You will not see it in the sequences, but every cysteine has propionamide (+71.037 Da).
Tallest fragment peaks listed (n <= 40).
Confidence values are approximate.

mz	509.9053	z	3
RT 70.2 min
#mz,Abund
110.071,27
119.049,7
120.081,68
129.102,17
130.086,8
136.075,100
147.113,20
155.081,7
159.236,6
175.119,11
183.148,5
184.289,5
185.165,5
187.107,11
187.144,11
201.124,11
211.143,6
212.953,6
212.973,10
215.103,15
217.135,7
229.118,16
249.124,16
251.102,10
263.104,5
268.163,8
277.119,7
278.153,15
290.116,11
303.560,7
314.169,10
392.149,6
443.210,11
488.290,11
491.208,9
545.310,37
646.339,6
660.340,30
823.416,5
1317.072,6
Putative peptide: VDVEFDYDGPLMK, probability 99%
Mods: none; Molecular formula: C69H102N14O23S; Calculated monoisotopic mass: 1526.6963 Da; Mass error: -1.5 ppm; Intensity explained: 75%; Bonds covered: 9 of 12; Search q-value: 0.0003; Protein: 4-aminobutyrate aminotransferase, mitochondrial (ABAT, F1MFB7)
Fragment ions: 136.08 is imm(Y), 120.08 is imm(F), 545.31 is y5+, 660.34 is y6+, 147.11 is y1+, 129.10 is y1-H2O+, 249.12 is int EF-CO, 229.12 is int VE, 215.10 is b2+, 278.15 is y2+, 443.21 is b4+, 187.11 is a2+, 201.12 is int VE-CO, 488.29 is y4+, 314.17 is b3+, 130.09 is y1-NH3+, 268.16 is int GPL, 155.08 is int GP, 277.12 is int EF, 211.14 is int PL, 823.42 is y7+, 263.10 is int FD, 183.15 is int PL-CO

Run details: The sample was prepared from Bos taurus. Sample conditions: strain: German Holstein; material: kidney cortex and medulla; medium: total mixed ration, 15% crude protein. Digested with trypsin. Instrument of acquisition: Q Exactive HF.